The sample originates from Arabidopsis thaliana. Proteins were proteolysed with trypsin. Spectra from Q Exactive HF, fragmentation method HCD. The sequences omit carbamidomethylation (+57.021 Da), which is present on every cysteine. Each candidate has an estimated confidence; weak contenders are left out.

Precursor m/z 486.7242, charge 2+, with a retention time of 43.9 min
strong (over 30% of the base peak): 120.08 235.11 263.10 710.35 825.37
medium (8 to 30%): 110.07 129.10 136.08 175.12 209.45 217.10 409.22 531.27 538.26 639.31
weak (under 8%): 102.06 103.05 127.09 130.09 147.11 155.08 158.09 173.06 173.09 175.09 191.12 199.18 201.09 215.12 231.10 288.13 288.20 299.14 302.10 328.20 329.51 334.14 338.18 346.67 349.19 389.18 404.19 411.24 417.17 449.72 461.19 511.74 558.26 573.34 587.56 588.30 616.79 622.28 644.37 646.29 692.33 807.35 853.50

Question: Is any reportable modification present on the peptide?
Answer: Nope.

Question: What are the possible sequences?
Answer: FDATEAYR (prob. 99%)

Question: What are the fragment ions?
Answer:
- imm. F, 120.08
- y6, 710.35
- b2, 263.10
- y7, 825.37
- a2, 235.11
- imm. Y, 136.08
- y5, 639.31
- y4, 538.26
- y3, 409.22
- y1, 175.12
- b3, 334.14
- internal-AT, 173.09
- y6-H2O, 692.33
- imm. E, 102.06
- y5-NH3, 622.28
- internal-AT-H2O, 155.08
- internal-EA, 201.09
- y7-H2O²⁺, 404.19
- y2, 338.18
- y6-H2O²⁺, 346.67
- y1-NH3, 158.09
- internal-TE, 231.10

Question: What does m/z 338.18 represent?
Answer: m/z 338.18, ion y2, the last 2 residues (YR), charge 1+.

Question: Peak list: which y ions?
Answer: y1, y2, y3, y4, y5, y6 and y7.